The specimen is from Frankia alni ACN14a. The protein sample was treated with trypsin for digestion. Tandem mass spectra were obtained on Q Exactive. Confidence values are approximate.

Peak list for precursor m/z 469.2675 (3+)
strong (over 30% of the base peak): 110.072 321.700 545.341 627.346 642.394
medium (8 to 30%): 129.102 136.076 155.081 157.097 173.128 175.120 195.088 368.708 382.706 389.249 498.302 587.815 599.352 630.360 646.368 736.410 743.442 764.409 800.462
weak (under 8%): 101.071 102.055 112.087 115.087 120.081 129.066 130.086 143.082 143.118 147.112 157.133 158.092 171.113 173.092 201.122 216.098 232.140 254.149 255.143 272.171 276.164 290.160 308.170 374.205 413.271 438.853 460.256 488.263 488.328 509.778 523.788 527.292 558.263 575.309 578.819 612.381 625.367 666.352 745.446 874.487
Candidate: RLVEEHPGVLTR, probability 99%
PTMs: none | Formula: C61H104N20O18 | Monoisotopic mass: 1404.7837 Da | Intensity explained: 65% | Bonds covered: 8 of 11 | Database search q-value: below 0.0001 | Protein: site-specific DNA-methyltransferase (adenine-specific) (FRAAL4992, Q0RFV7) | Position in protein: 530-541 | Residues the ladder does not order: R1-E4
Explained peaks: immonium E = 102.055; immonium H = 110.072; immonium R-NH3 = 112.087; internal-GV-CO = 129.102; internal-PG = 155.081; internal-GV = 157.097; y1-NH3 = 158.092; y1 = 175.120; internal-PGV = 254.149; y2 = 276.164; y6^2+ = 321.700; b6^2+ = 382.706; y3 = 389.249; y4 = 488.328; b4 = 498.302; y5 = 545.341; a5 = 599.352; y6-NH3 = 625.367; b5 = 627.346; y6 = 642.394; a6 = 736.410; b6 = 764.409
Another precursor seems to contribute: HGLSLASPR (2+, m/z 469.26): b2 = 195.088; y2 = 272.171; b3 = 308.170; y6 = 630.360; b7 = 666.352; y7 = 743.442; y8 = 800.462